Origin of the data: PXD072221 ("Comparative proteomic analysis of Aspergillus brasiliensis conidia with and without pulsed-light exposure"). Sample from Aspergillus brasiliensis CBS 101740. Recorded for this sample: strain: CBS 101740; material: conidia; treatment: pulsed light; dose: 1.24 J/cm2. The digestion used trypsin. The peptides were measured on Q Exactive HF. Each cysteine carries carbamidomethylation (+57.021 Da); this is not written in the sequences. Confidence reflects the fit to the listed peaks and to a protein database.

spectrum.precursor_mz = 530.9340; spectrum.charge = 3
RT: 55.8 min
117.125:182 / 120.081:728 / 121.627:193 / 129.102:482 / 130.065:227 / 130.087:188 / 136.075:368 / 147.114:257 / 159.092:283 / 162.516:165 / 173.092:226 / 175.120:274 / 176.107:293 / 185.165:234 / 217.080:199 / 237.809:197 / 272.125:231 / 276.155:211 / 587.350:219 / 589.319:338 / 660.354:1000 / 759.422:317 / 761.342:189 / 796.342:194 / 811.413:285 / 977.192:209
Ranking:
1. ATTSEVGDAVAAELEK, probability 0.90
Chemical formula: C66H111N17O28 | Explained intensity: 42% | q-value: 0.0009 | Protein match: 3-isopropylmalate dehydrogenase (ASPBRDRAFT_39306, A0A1L9URB3) | Order taken from the database: A1-T2, T3-A9, A12-L14
Assigned peaks:
- 147.114: y_1
- 276.155: y_2
- 589.319: y_5
- 660.354: y_6
- 759.422: y_7
- 173.092: b_2
- 129.102: y_1-18
- 130.087: y_1-17
- 272.125: internal VGD